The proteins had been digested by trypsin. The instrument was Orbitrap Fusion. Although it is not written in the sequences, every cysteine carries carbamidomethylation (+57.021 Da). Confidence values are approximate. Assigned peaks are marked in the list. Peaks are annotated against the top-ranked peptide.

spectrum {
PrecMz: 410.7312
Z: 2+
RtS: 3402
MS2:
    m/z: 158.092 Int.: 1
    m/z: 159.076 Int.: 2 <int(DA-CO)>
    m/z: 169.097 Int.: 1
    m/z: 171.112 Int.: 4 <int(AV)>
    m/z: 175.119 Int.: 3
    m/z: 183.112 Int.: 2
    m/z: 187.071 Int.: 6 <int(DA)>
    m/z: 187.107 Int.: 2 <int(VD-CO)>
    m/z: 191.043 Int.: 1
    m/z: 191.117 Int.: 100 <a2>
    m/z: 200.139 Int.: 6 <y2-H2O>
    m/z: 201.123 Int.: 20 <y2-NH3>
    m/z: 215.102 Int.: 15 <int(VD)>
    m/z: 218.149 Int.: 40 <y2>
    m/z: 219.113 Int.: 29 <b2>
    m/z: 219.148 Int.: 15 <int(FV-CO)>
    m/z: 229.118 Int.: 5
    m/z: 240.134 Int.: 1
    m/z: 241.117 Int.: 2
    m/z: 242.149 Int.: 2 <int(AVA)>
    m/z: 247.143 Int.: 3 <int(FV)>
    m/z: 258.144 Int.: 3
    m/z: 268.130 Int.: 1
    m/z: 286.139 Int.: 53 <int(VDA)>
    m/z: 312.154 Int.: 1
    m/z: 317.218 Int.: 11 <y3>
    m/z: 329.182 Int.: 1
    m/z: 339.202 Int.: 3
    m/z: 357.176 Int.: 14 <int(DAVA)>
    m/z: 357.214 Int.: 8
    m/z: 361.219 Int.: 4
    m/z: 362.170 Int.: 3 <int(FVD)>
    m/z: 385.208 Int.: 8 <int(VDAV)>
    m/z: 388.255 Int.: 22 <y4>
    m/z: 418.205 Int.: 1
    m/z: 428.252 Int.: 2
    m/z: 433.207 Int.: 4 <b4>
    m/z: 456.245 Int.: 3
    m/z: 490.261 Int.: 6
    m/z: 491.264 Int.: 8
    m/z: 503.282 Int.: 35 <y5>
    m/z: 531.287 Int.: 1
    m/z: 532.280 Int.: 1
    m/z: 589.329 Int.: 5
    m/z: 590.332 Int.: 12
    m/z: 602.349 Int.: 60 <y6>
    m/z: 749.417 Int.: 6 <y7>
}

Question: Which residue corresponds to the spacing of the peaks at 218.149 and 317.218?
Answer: The spacing of 99.069 matches valine (V), whose residue mass is 99.068.

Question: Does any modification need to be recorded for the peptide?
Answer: No, there is none to report.

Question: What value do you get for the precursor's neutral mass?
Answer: Applying (m/z − 1.00728) × 2 yields 819.448 Da.

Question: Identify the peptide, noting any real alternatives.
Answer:
* AFVDAVAK (0.99)

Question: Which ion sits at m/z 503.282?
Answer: The signal at m/z 503.282 corresponds to y5, namely the last 5 residues (DAVAK), charge 1+.

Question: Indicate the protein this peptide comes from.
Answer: Large ribosomal subunit protein uL1 (rplA, Q5LMQ0, Ruegeria pomeroyi), residues 191 to 198.

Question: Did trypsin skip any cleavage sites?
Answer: No missed sites.

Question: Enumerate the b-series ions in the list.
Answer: b2 and b4.